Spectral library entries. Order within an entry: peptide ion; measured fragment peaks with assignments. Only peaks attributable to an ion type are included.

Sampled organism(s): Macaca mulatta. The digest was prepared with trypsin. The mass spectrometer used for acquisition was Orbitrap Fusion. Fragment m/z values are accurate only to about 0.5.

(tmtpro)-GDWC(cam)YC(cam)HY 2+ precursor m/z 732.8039
319.01 3 y2
477.26 9 b2
642.24 21 y4
723.77 8 p-H2O++
805.51 100 b4-H2O
823.29 6 b4
986.39 7 b5
988.30 10 y6
1146.39 17 b6
1147.46 5 b6 isotope
How sure: probable, 95%

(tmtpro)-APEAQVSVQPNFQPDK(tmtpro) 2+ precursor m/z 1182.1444
376.20 7 b1
451.29 14 y1
602.33 6 b3
663.37 44 y3
664.34 7 y3 isotope
774.35 7 y4-NH3
801.41 13 b5
900.48 26 b6
901.49 6 b6 isotope
938.47 6 y5
987.48 10 b7
994.51 7 y15++
1068.59 26 b8-H2O
1086.58 21 b8
1087.51 8 b8 isotope
1132.62 5 y7-NH3
1149.58 100 y7
1150.59 31 y7 isotope
1214.60 80 b9
1215.57 27 b9 isotope
1259.65 7 y8-H2O
1260.61 26 y8-NH3
1261.54 9 y8-NH3 isotope
1277.60 16 y8
1278.58 6 y8 isotope
1376.69 5 y9
1425.71 6 b11
1463.74 26 y10
1464.70 10 y10 isotope
1562.82 9 y11
1572.80 12 b12
1700.83 41 b13
1701.79 20 b13 isotope
1761.87 7 y13
1912.95 13 b15
1913.89 9 b15 isotope
1988.07 22 y15
1989.07 12 y15 isotope
How sure: secure, 99%

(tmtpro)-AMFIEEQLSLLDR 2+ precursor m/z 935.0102
376.14 34 b1
507.32 37 b2
654.28 32 b3
767.38 56 b4
768.34 33 b4 isotope
844.40 29 y7
926.48 39 p-H2O++
973.43 45 y8
1025.44 43 b6
1102.50 36 y9
1153.52 30 b7
1215.66 37 y10
1362.65 66 y11
1493.65 100 y12
1694.94 95 b12
How sure: secure, 99%

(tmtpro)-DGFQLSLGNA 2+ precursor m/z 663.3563
444.21 36 y5-NH3
461.16 32 y5
557.23 17 y6-NH3
574.23 23 y6
624.30 34 b3
654.27 88 p-H2O++
752.37 36 b4
865.43 100 b5
866.46 33 b5 isotope
952.44 46 b6
1065.56 52 b7
1122.56 27 b8
How sure: secure, 99%